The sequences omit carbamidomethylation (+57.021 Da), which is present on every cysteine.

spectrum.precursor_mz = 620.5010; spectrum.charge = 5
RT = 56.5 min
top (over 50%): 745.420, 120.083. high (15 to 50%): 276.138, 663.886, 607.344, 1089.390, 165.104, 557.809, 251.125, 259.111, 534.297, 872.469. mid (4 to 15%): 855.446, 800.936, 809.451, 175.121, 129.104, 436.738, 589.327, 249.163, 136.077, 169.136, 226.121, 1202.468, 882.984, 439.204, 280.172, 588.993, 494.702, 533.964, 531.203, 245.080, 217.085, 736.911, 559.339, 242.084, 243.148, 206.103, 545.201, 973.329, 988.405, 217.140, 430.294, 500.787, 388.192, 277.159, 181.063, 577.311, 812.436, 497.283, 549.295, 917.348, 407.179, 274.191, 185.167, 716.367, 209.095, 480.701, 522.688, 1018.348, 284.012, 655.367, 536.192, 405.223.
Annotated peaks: 120.083 = immonium F | 136.077 = immonium Y | 175.121 = y1 | 217.085 = internal-SE | 243.148 = internal-NK | 249.163 = internal-YL-CO | 274.191 = y2 | 276.138 = internal-FQ | 277.159 = internal-YL | 280.172 = y4^2+ | 407.179 = internal-MFQ | 430.294 = y3 | 436.738 = y7^2+ | 439.204 = internal-FQY | 497.283 = y12^3+ | 500.787 = y8^2+ | 549.295 = y9-NH3^2+ | 557.809 = y9^2+ | 559.339 = y4 | 588.993 = y14^3+ | 589.327 = y14^3+ M+1 | 607.344 = y10^2+ | 655.367 = y11-NH3^2+ | 663.886 = y11^2+ | 736.911 = y12-NH3^2+ | 745.420 = y12^2+ | 800.936 = y13-NH3^2+ | 809.451 = y13^2+ | 855.446 = y7-NH3 | 872.469 = y7 | 882.984 = y14^2+
First choice: EGLHCDFACLMFQYLVNKPSEERVR - confident
PTMs: only the fixed ones | Molecular formula: C135H208N38O40S3 | Cleavages seen: 12 of 24 | Species: Homo sapiens | Residues whose order the peaks leave open: E1-M11, P19-E21

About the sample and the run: The sample originates from Homo sapiens. Dissociation method: HCD.